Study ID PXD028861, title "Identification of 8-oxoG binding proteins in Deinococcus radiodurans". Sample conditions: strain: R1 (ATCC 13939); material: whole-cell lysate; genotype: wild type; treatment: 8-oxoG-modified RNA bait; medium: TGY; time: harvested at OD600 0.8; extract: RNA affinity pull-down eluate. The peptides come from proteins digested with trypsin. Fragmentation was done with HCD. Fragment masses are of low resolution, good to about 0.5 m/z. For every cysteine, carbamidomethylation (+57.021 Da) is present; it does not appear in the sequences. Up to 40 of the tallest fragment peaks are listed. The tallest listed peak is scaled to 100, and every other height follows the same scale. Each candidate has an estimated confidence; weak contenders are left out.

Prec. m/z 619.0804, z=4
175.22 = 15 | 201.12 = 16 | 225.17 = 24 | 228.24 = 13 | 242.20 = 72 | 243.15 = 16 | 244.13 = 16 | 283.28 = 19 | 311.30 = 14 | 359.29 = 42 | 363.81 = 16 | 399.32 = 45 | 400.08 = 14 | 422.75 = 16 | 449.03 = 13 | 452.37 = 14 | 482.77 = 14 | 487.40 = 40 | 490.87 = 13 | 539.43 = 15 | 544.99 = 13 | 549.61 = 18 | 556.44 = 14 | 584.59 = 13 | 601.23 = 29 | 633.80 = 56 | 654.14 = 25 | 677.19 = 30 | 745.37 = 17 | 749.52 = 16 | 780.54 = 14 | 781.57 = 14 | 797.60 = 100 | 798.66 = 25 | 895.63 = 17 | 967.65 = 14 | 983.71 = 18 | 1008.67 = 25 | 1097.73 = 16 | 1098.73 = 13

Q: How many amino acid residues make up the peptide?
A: 23 residues.

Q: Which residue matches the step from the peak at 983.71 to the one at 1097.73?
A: Difference 114.02, in line with asparagine (N) (residue mass 114.04).

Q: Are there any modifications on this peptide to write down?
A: No modification to report.

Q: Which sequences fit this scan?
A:
  IQMLASHNLLSPANGEPNVKPSR (confidence 0.99)

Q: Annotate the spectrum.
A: 797.60 (y7); 242.20 (b2); 633.80 (y12(2+)); 399.32 (y7(2+)); 359.29 (y3); 487.40 (y4); 677.19 (y13(2+)); 798.66 (y7 M+1); 1008.67 (b9); 225.17 (b2-NH3); 983.71 (y9); 549.61 (y10(2+)); 895.63 (b8); 422.75 (y12(3+)); 1097.73 (y10); 539.43 (b5-H2O); 175.22 (y1); 780.54 (y7-NH3); 1098.73 (y10 M+1)